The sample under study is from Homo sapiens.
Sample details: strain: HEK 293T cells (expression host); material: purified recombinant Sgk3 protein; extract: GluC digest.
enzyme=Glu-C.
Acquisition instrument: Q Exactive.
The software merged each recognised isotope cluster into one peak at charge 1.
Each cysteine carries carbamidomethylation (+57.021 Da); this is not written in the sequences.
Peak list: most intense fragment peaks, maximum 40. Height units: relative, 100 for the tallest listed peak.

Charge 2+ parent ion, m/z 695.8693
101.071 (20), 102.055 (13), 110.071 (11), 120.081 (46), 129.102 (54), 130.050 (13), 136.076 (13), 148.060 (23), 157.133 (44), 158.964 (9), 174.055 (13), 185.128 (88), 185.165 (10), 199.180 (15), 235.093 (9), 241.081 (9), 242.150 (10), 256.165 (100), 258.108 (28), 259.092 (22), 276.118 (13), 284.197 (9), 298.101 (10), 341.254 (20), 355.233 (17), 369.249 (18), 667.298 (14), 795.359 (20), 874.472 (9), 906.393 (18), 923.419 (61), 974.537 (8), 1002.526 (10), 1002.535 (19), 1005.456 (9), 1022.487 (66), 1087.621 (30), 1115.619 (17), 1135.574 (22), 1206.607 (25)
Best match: unknown